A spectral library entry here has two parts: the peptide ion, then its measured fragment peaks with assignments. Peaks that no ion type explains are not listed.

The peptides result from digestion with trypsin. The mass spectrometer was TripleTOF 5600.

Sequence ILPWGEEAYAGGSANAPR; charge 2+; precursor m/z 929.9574
1632.757 (15) y16
1587.742 (6) b16
1535.684 (7) y15
1384.653 (1) b14-18
1349.614 (35) y14
1292.595 (6) y13
1244.616 (1) b12
1163.543 (12) y12
1130.563 (7) b10
1059.515 (4) b9
1034.510 (14) y11
1017.468 (3) y11-17
963.463 (22) y10
946.442 (1) y10-17
896.451 (6) b8
873.425 (4) y17(2+)
825.414 (2) b7
816.875 (100) y16(2+)
807.869 (2) y16-18(2+)
800.398 (28) y9
783.365 (2) y9-17
768.337 (1) y15(2+)
729.367 (22) y8
712.330 (1) y8-17
696.367 (3) b6
672.346 (5) y7
670.283 (6) int PWGEEA
615.327 (2) y6
599.248 (5) int PWGEE
567.321 (1) b5
528.299 (2) y5
457.254 (4) y4
397.228 (1) int LPW
343.212 (2) y3
341.163 (4) int PWG
272.174 (5) y2
227.177 (1) b2
Probability correct: 99%

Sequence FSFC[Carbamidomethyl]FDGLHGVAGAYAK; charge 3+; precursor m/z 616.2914
1699.791 (14) y16
1612.770 (45) y15
1305.669 (9) y13
1158.597 (14) y12
1043.554 (11) y11
873.472 (33) y9
736.397 (43) y8
733.346 (35) y14(2+)
679.372 (12) y7
653.334 (33) y13(2+)
437.239 (14) y9(2+)
407.239 (9) int LHGV
207.112 (42) a2
147.114 (23) y1
136.077 (20) immonium Y
130.087 (12) y1-17
129.102 (9) y1-18
120.081 (100) immonium F
110.071 (23) immonium H
Probability correct: 99%

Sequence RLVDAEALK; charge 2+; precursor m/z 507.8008
868.490 (33) b8
840.492 (32) y8-18
755.407 (80) b7
738.377 (4) b7-17
727.408 (49) y7-18
684.366 (100) b6
667.341 (13) b6-17
656.374 (48) a6
555.324 (33) b5
538.294 (4) b5-17
531.319 (8) y5
527.328 (4) a5
499.280 (3) parent-17(2+)
484.289 (88) b4
467.263 (31) b4-17
369.265 (4) b3
352.230 (4) b3-17
341.267 (7) a3
331.238 (6) y3
260.194 (11) y2
253.169 (8) b2-17
242.194 (5) a2
147.114 (14) y1
130.088 (19) y1-17
129.103 (11) y1-18
112.089 (7) immonium R-17
102.056 (5) immonium E
Probability correct: 99%

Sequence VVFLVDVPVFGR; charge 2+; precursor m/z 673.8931
1148.640 (49) y10
1001.578 (34) y9
888.491 (100) y8
789.423 (87) y7
772.467 (10) b7
575.331 (80) y5
574.821 (17) y10(2+)
558.364 (17) b5
478.283 (6) y4
475.256 (8) int FLVD
459.297 (23) b4
362.188 (12) y3-17
360.230 (8) int VFL
346.208 (41) b3
261.159 (17) int FL
171.151 (17) a2
120.080 (25) immonium F
Probability correct: 99%